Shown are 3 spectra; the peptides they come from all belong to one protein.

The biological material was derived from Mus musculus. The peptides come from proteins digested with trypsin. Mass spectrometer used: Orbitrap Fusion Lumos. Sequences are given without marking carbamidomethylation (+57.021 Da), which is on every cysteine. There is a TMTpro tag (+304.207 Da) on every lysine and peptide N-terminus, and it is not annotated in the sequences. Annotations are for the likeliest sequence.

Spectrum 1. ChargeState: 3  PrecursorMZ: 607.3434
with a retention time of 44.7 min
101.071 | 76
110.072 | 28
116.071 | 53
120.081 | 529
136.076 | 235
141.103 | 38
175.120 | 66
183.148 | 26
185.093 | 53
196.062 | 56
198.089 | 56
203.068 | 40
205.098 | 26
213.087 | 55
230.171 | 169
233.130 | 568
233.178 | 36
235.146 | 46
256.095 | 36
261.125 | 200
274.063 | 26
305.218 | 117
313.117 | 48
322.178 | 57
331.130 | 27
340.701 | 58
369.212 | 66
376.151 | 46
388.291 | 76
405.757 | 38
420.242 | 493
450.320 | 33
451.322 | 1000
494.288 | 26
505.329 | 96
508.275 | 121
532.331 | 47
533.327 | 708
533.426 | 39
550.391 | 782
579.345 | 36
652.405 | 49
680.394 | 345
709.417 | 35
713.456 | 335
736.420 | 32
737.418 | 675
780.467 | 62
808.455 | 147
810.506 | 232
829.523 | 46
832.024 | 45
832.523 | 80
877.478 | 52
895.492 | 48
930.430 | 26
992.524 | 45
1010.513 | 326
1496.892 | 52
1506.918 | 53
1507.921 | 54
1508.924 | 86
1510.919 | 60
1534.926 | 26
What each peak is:
120.08  Imm-F
136.08  Imm-Y
185.09  internal DP-CO
203.07  internal SD
205.10  internal FG
213.09  internal DP
233.13  internal PY-CO
261.13  internal PY
305.22  intact tag
376.15  internal DPY
405.76  y4^2
420.24  b1
451.32  y1
505.33  a2
533.33  b2
550.39  y2
652.41  a3
680.39  b3
713.46  y3
737.42  b4
808.46  b5
810.51  y4
877.48  b6-H2O
895.49  b6
1010.51  b7
What it could be:
#1 DIFGASDPYVK (very high)

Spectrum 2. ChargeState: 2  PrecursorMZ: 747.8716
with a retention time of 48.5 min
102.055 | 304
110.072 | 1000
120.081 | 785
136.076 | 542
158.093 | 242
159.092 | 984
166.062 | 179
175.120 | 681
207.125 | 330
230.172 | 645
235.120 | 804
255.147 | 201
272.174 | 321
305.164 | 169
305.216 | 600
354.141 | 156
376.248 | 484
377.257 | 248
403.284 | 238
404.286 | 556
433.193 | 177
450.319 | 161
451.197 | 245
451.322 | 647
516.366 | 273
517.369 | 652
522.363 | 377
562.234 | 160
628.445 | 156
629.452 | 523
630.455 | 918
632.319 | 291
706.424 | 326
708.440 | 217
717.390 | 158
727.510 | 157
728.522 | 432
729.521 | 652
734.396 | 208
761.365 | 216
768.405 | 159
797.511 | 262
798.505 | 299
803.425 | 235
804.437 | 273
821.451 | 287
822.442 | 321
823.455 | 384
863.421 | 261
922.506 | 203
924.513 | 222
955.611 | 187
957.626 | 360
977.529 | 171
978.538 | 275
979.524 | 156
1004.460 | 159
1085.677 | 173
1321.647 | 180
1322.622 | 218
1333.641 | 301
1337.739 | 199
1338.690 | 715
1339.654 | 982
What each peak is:
102.06  Imm-E
120.08  Imm-F
136.08  Imm-Y
158.09  y1-NH3
159.09  Imm-W
175.12  y1
305.16  y2-NH3
305.22  intact tag
632.32  y4
761.37  y5
863.42  b4
1004.46  y7
What it could be:
#1 WNEEFYFR (very high)
Probably mixed in: VLLVIDEPHTDWAK (3+, m/z 748.77): y1 451.32, b2 517.37, b3 630.46, y3 708.44, b4 729.52, y5 924.51

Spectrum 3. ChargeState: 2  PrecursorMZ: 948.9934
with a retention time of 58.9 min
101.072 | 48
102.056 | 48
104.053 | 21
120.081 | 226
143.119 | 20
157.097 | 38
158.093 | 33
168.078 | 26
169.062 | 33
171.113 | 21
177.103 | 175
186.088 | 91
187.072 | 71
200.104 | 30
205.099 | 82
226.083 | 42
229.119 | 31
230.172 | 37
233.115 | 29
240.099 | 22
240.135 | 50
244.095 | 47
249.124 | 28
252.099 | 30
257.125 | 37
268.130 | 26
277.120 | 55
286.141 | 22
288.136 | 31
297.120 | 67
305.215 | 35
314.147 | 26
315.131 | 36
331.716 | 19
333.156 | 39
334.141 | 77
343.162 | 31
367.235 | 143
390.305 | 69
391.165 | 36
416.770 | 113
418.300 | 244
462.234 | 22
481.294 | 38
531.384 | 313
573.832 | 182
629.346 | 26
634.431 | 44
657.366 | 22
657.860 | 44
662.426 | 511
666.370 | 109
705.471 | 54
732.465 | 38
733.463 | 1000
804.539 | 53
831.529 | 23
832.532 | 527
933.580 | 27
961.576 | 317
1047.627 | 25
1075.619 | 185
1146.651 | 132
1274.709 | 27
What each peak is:
101.07  Imm-Q
102.06  Imm-E
104.05  Imm-M
120.08  Imm-F
143.12  internal AV-CO
157.10  internal GV
158.09  internal NA-CO
169.06  internal EG-H2O
171.11  internal AV
177.10  internal GF-CO
186.09  internal NA
187.07  internal EG
200.10  internal AQ
205.10  internal GF
226.08  internal EN-H2O
229.12  internal VE
233.12  y2
244.10  internal EN
249.12  internal FE-CO
257.13  internal AQG
268.13  internal EGV-H2O
277.12  internal FE
286.14  internal EGV
297.12  internal ENA-H2O
305.22  intact tag
314.15  internal NAQ
315.13  internal ENA
333.16  internal QGF
334.14  internal GFE
343.16  internal VEN
390.31  a1
391.17  internal GFEG
418.30  b1
531.38  b2
634.43  a3
662.43  b3
705.47  a4
733.46  b4
804.54  a5
832.53  b5
933.58  a6
961.58  b6
1047.63  a7
1075.62  b7
1146.65  b8
1274.71  b9
What it could be:
#1 LLMAVENAQGFEGVD (very high)

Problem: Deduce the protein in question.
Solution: E3 ubiquitin-protein ligase NEDD4-like (Nedd4l, Q8CFI0).

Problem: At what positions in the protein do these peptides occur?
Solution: DIFGASDPYVK (64-74), WNEEFYFR (102-109), LLMAVENAQGFEGVD (990-1004).

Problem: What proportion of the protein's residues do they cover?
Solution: 34 of 1004 amino acid residues (3%).